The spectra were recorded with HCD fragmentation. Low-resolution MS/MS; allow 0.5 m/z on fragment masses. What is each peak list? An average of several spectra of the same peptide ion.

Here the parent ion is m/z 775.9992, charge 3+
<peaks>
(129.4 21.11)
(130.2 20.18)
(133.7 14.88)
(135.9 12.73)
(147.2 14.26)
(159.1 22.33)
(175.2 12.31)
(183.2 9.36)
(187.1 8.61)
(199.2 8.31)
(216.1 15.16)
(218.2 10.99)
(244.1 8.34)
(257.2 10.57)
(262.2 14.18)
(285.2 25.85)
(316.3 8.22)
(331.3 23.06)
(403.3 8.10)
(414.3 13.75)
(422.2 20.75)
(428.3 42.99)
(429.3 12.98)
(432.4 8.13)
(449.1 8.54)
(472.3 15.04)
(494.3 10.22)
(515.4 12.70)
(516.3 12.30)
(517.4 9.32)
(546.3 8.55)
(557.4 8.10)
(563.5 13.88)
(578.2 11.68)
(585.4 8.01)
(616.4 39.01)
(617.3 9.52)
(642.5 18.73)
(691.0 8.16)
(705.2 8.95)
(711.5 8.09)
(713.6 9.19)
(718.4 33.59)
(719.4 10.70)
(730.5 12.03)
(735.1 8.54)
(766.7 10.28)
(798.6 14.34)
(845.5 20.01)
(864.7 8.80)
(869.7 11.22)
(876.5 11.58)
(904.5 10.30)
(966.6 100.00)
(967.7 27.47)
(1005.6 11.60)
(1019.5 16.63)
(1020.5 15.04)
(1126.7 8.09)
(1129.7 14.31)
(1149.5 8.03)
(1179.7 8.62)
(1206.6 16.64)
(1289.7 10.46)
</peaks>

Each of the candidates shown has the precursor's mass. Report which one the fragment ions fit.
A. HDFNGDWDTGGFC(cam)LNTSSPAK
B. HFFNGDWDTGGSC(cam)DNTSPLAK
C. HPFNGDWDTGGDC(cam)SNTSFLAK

Which one? B, HFFNGDWDTGGSC(cam)DNTSPLAK. Ion types: b and y; matched: 4 for A, 20 for B and 4 for C.

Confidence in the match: high
Matched peaks:
m/z 428.3: y4
m/z 616.4: y6
m/z 718.4: b6
m/z 285.2: b2
m/z 331.3: y3
m/z 159.1: imm. W
m/z 845.5: y8
m/z 1206.6: y12
m/z 1019.5: b8
m/z 147.2: y1
m/z 429.3: y4 iso1
m/z 515.4: y5
m/z 730.5: y7
m/z 1005.6: y9
m/z 218.2: y2
m/z 719.4: b6 iso1
m/z 257.2: a2
m/z 904.5: b7
m/z 617.3: y6 iso1
m/z 546.3: b4
m/z 432.4: b3
m/z 1149.5: y11
m/z 585.4: b5-H2O